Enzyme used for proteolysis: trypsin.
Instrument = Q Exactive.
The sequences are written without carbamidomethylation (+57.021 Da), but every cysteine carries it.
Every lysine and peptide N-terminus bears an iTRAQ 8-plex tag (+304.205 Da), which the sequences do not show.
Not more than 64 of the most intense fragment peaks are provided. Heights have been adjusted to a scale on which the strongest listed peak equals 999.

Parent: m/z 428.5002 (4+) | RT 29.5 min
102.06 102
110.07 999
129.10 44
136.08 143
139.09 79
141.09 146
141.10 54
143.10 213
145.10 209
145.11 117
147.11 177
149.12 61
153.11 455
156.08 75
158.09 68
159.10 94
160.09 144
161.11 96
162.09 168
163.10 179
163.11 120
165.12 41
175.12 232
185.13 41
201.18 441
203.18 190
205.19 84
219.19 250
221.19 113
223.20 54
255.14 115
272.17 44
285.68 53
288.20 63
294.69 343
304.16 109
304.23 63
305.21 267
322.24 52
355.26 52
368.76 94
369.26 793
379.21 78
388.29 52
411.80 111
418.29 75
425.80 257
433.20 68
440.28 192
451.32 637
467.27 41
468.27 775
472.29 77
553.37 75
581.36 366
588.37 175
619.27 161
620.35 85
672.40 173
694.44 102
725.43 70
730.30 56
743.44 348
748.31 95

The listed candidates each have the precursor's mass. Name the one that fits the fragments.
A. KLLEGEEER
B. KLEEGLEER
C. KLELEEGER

A, peptide KLLEGEEER. Matching the b and y ions to the spectrum gives 7 for A, 5 for B and 5 for C.

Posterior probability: 99%
Matched peaks:
369.26 b1(2+)
425.80 b2(2+)
175.12 y1
619.27 y5
304.16 y2
102.06 Imm-E
748.31 y6
433.20 y3
158.09 y1-NH3
730.30 y6-H2O